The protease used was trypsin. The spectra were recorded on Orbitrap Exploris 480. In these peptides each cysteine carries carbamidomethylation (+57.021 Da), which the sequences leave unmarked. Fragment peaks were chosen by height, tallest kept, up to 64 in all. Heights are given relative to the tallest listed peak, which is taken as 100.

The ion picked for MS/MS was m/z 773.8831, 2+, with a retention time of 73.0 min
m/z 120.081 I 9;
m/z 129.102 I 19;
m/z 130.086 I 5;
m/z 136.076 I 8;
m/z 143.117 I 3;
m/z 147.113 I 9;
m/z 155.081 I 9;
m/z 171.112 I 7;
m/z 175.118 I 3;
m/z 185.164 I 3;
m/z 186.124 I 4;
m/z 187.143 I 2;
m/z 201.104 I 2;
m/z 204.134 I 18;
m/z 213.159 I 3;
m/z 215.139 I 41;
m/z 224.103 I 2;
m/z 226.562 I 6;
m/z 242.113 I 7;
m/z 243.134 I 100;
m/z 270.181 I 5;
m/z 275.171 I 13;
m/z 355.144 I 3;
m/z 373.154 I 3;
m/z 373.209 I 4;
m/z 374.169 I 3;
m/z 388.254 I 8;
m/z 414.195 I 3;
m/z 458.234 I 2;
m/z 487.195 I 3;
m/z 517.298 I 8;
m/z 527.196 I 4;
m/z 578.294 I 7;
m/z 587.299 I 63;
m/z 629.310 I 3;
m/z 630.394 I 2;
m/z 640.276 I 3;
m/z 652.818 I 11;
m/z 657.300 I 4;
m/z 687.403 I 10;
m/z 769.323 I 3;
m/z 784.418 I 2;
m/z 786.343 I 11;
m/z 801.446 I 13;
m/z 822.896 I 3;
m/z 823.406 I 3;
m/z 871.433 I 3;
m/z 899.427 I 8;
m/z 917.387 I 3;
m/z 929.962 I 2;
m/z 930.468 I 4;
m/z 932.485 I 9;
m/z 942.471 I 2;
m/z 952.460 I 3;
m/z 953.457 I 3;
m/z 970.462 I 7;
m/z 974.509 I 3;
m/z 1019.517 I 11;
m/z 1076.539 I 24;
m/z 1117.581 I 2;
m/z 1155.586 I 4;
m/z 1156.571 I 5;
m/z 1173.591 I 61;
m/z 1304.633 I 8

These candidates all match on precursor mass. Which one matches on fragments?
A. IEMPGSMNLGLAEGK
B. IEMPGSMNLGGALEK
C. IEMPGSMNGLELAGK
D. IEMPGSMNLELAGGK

C - IEMPGSMNGLELAGK.

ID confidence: almost certain
Peaks accounted for: b2+ = 243.13; y12++ = 587.30; y12+ = 1173.59; a2+ = 215.14; y11+ = 1076.54; y1-H2O+ = 129.10; y2+ = 204.13; y8+ = 801.45; y3+ = 275.17; y10+ = 1019.52; y13++ = 652.82; y7+ = 687.40; y9+ = 932.49; int PG = 155.08; y1+ = 147.11; y4+ = 388.25; y13+ = 1304.63; y5+ = 517.30; int PGS = 242.11; y12-H2O++ = 578.29; int GL = 171.11; y12-NH3+ = 1156.57; y1-NH3+ = 130.09; y12-H2O+ = 1155.59; y2-H2O+ = 186.12; int GL-CO = 143.12; int PGSMN = 487.20; int MPGS = 373.15; int NGLE = 414.20; b9+ = 917.39; y9-NH3++ = 458.23; int PGS-H2O = 224.10; y8-NH3+ = 784.42